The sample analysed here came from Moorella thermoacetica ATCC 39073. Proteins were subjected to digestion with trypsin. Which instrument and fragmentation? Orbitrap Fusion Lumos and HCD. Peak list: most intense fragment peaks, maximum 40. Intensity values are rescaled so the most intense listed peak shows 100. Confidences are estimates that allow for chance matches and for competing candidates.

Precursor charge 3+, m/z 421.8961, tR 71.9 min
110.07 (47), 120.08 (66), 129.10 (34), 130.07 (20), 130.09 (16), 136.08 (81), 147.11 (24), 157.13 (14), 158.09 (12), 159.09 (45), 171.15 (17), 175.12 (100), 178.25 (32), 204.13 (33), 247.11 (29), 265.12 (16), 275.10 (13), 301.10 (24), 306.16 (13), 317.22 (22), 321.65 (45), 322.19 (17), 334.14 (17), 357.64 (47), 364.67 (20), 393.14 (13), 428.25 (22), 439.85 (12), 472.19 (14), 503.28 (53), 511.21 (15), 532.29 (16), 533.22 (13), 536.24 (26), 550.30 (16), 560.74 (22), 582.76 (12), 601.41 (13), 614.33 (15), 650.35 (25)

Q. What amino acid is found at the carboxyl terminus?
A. Lysine, written K.

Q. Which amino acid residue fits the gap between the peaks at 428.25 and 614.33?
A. gap=186.08; residue=tryptophan (W); residue mass=186.08

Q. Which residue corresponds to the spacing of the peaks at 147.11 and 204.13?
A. Taking the difference yields 57.02, in agreement with glycine (G), residue mass 57.02.

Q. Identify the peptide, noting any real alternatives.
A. KDLAWFGELGK
Assignment confidence: 0.99

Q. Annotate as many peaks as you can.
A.
120.08 imm F
129.10 y1-H2O+
130.09 y1-NH3+
147.11 y1+
159.09 imm W
204.13 y2+
317.22 y3+
334.14 int. FGE
428.25 b4+
503.28 y5+
614.33 b5+
650.35 y6+

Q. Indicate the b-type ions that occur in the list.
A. b4 and b5.

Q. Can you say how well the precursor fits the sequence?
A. The calculated m/z comes out at 421.8959, for an error of +0.4 ppm.

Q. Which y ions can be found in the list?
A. y1, y2, y3, y5 and y6.

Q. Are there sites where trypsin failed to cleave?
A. 1 missed: after K1.